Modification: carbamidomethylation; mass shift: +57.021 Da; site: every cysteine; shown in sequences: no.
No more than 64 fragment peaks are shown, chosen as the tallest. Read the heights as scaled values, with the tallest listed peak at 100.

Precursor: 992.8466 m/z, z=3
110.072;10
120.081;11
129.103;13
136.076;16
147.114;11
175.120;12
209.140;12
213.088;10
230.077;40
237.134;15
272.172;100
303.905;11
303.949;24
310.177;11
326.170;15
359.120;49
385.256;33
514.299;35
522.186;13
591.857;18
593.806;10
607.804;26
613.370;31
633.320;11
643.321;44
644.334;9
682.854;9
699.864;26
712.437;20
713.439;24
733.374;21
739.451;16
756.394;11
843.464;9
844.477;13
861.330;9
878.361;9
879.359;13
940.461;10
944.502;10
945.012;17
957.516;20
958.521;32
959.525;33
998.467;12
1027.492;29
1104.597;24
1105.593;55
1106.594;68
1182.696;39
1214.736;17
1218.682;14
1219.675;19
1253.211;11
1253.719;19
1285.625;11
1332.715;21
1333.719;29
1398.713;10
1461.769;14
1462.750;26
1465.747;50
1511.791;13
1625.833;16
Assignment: GLFHGAIM(ox)QSGVALLPDLISDTSEVVYK (confidence 90%)
Modified residues: oxidation on M8 | Elemental formula: C134H214N32O42S | Calculated monoisotopic mass: 2975.5314 Da | Precursor mass error: -4.5 ppm | Intensity explained: 24% | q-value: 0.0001 | Observed mass: 2975.518 Da | Residues the ladder does not order: G1-V12, P16-I19, D21-V26
Fragment assignments: y1 (147.114) | y2 (310.177) | y8 (940.461) | y9 (1027.492) | y13 (1465.747) | y13++ (733.374) | b12++ (607.804) | b13 (1285.625) | b13++ (643.321) | b14 (1398.713) | b14++ (699.864) | b15 (1511.791) | b15++ (756.394) | y1-H2O (129.103) | internal LPD (326.170) | Imm-H (110.072) | Imm-F (120.081) | Imm-Y (136.076)
Looks chimeric with: NDEYENLFNMVVEIPR, 2+, precursor 991.46. Ions: y1 (175.120) | b2 (230.077) | y2 (272.172) | b3 (359.120) | y3 (385.256) | y4 (514.299) | b4 (522.186) | y5 (613.370) | y6 (712.437) | y8 (957.516)

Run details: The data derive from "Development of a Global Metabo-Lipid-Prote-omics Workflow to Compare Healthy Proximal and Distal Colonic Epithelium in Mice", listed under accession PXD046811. The sample originates from Mus musculus. Sample details: genotype: wild type; health: healthy. Digestion: trypsin. MS2 spectra: HCD, acquired on Q Exactive HF-X.